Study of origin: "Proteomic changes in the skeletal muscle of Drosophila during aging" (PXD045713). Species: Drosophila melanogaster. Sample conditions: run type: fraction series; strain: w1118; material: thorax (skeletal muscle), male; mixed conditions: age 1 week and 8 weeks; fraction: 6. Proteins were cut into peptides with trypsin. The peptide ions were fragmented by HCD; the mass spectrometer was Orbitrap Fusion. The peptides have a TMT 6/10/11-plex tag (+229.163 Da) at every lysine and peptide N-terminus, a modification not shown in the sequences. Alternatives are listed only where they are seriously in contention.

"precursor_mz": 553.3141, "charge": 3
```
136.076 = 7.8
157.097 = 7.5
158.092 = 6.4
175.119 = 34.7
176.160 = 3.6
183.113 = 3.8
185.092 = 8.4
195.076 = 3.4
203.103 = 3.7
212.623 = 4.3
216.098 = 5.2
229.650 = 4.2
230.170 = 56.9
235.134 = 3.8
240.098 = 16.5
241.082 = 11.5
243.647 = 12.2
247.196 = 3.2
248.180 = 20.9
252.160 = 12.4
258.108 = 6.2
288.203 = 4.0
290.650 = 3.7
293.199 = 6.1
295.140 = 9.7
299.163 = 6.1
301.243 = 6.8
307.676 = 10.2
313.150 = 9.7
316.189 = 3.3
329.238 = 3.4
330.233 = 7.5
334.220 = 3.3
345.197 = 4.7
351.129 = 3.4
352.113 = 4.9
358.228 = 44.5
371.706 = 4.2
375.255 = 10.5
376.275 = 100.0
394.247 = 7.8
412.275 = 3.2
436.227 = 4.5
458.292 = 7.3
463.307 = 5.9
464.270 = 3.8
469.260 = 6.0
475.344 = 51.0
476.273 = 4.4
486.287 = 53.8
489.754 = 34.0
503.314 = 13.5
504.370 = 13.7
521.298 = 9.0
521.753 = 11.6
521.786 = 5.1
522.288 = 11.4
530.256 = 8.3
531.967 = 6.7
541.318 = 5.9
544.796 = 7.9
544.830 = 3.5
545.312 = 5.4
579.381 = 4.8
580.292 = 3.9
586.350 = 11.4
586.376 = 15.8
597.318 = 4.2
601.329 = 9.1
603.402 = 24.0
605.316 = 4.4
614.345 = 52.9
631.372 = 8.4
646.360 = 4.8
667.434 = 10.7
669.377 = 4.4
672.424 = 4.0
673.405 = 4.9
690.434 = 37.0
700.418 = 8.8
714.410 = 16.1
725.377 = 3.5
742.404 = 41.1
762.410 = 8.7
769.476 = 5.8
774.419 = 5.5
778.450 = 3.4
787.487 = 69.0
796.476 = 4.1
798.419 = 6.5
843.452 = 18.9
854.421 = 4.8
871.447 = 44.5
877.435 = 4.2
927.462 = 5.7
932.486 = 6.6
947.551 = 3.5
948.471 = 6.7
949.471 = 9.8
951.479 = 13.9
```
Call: QQQQEPSQVK
Reliability: 0.99
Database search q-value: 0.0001 | Precursor neutral mass: 1656.920 Da
Fragment matches:
internal PS-CO 157.097
internal PS 185.092
internal SQ 216.098
whole tag 230.170
internal QE-H2O 240.098
internal QE 258.108
internal PSQ-H2O 295.140
internal PSQ 313.150
a1 330.233
b1 358.228
y1 376.275
y5++ 394.247
a2 458.292
b2-NH3 469.260
y2 475.344
b2 486.287
a3 586.350
y3-NH3 586.376
b3-NH3 597.318
y3 603.402
b3 614.345
y4-H2O 672.424
y4-NH3 673.405
y4 690.434
a4 714.410
b4-NH3 725.377
b4 742.404
y5-H2O 769.476
y5 787.487
a5 843.452
b5-NH3 854.421
b5 871.447
b6-NH3 951.479